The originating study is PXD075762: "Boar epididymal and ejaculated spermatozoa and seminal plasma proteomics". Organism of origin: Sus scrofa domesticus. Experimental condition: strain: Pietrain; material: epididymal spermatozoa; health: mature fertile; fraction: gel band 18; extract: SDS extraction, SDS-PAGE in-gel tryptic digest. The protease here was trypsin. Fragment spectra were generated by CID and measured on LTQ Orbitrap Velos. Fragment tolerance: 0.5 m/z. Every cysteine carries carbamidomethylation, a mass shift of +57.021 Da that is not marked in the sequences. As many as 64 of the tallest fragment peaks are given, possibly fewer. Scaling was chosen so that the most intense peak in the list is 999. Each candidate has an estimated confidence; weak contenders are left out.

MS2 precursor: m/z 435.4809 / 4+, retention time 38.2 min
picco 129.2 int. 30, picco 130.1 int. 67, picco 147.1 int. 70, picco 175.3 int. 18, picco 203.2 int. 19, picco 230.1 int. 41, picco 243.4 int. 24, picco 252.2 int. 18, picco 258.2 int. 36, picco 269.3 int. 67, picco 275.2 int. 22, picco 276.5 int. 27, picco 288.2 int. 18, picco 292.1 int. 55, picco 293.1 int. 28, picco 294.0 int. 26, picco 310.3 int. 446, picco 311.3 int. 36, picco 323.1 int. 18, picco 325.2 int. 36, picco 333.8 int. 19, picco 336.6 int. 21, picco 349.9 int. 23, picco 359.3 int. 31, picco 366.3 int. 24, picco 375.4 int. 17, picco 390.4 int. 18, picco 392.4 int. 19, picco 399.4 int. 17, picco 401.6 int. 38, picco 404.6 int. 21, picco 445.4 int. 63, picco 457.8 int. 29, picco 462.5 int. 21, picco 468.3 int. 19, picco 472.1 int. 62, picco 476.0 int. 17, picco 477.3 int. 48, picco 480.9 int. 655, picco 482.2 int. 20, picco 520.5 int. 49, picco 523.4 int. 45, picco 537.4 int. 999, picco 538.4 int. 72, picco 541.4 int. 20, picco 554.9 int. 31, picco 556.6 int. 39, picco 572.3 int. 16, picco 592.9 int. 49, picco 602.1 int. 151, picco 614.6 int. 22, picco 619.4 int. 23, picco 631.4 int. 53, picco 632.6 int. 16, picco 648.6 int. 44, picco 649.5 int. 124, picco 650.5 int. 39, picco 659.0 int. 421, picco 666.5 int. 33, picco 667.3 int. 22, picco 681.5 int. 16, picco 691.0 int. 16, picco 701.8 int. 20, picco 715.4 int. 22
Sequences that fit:
1. FKGKSPDEALENIYK: 99%
Mods: none; Calculated monoisotopic mass: 1737.8938 Da; Explained intensity: 65%; From protein: Tubulin polymerization promoting protein family member 2 (TPPP2, A0A8D0QLY7); Protein positions: 82-96; Protein's organism: Sus scrofa; Neutral mass: 1737.894 Da
Assigned peaks: y4 537.4 | b9 2+ 480.9 | y2 310.3 | b12 2+ 659.0 | b11 2+ 602.1 | y5-NH3 649.5 | y4 M+1 538.4 | y1 147.1 | y5-NH3 M+1 650.5 | y5 666.5